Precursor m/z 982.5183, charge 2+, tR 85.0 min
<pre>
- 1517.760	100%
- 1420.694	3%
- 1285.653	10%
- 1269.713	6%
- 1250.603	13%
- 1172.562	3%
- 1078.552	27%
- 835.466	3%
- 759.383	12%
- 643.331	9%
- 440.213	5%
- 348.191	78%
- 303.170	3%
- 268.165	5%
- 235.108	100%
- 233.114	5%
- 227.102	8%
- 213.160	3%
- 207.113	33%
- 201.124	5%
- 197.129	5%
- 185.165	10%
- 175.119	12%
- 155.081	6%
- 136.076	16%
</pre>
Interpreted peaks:
- 233.114: y2
- 835.466: y7
- 1078.552: y10
- 1250.603: y12
- 1420.694: y14
- 1517.760: y15
- 759.383: y15^2
- 235.108: b2
- 348.191: b3
- 1285.653: b13
- 643.331: b13^2
- 207.113: a2
- 155.081: internal PG
- 185.165: internal IV-28
- 197.129: internal VP
- 213.160: internal IV
- 268.165: internal PGL
- 440.213: internal PGLGD
- 136.076: imm Y
Proposed sequence: AYIVPGLGDAGDRLYGIVD
P(correct): 99%
PTMs: none; Theoretical neutral mass: 1963.0051 Da; Mass error: +8.6 ppm; Explained intensity: 92%; Bonds covered: 9 of 18

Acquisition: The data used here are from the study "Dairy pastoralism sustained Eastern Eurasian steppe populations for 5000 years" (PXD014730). The proteins had been digested by trypsin. Recorded on Q Exactive.